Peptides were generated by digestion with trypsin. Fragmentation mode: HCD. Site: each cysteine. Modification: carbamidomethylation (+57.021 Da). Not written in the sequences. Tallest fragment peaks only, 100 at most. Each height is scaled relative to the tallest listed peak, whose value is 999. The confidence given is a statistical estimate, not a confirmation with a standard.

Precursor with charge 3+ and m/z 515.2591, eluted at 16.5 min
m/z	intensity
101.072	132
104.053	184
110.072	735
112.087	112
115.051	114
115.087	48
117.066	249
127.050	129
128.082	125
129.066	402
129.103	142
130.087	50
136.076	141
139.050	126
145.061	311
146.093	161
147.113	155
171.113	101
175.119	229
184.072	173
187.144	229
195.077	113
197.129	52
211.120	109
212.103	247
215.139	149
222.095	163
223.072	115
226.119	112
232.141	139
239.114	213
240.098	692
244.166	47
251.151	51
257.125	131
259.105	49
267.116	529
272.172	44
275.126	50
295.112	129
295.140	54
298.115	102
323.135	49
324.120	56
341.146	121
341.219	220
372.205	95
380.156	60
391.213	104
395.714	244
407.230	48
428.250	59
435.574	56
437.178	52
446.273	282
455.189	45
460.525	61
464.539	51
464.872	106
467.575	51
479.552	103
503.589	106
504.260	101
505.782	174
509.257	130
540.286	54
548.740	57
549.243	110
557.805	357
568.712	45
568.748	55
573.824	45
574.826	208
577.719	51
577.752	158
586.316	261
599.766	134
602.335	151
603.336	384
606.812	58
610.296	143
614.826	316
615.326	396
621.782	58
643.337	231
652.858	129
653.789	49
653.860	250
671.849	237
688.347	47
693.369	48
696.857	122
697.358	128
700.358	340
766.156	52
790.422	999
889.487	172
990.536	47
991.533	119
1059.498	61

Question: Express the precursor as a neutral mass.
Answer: Neutral mass: 1542.755 Da; formula: (m/z − 1.00728) × 3.

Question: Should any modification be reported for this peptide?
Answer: No, nothing to report.

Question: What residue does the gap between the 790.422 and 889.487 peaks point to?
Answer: The distance between the peaks is 99.065, which fits the residue mass of valine (V), 99.068.

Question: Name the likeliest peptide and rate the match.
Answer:
  GSGGGGGPQVPHQSPPK (confidence 0.99)

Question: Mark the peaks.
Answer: 147.113 is y1+, 244.166 is y2+, 341.219 is y3+, 171.113 is y3++, 428.250 is y4+, 693.369 is y6+, 790.422 is y7+, 395.714 is y7++, 889.487 is y8+, 557.805 is y10++, 586.316 is y11++, 614.826 is y12++, 643.337 is y13++, 671.849 is y14++, 700.358 is y15++, 145.061 is b2+, 259.105 is b4+, 129.103 is y1-H2O+, 130.087 is y1-NH3+, 127.050 is b2-H2O+, 184.072 is b3-H2O+, 298.115 is b5-H2O+, 117.066 is a2+, 509.257 is parent-H2O+++, 212.103 is internal GGP, 101.072 is Imm-Q, 110.072 is Imm-H, 615.326 is y12++ isotope

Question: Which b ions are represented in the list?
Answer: b2 and b4.

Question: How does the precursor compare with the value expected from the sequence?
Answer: Calculation gives m/z 515.2586, hence an error of +1.0 ppm.